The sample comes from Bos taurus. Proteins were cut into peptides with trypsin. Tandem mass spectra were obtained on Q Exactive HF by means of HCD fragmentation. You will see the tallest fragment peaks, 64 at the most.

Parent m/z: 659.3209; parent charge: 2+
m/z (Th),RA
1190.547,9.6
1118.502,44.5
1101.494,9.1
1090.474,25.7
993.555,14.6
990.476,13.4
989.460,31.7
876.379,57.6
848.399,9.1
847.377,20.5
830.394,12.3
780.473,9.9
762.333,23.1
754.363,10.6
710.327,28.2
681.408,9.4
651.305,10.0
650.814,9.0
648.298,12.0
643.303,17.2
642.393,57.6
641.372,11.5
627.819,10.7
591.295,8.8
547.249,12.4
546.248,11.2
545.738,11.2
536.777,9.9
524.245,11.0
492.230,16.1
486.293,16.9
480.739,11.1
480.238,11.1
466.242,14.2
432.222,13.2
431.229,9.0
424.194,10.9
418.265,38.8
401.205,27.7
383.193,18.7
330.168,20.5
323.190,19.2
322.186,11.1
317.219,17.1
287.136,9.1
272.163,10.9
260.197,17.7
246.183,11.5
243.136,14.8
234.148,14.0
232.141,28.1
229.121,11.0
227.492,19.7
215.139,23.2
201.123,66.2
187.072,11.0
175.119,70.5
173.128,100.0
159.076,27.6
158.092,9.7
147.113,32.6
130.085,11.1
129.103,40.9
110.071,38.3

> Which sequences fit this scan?
KVNEHWYEGR (very high)

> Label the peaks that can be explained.
175.119 [y1], 110.071 [immonium H], 710.327 [y5], 232.141 [y2], 1090.474 [y8], 847.377 [y6], 545.738 [y8^2], 524.245 [y4], 424.194 [y6^2], 158.092 [y1-NH3], 650.814 [precursor-NH3^2], 591.295 [b5-NH3]

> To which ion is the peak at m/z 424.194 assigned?
At m/z 424.194: y6^2, corresponding to the last 6 residues (HWYEGR), charge 2+.

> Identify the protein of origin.
Vinexin (SORBS3, A0A3Q1M0U3), residues 525 to 534.

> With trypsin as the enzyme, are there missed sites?
The enzyme failed to cut after K1, giving a count of 1.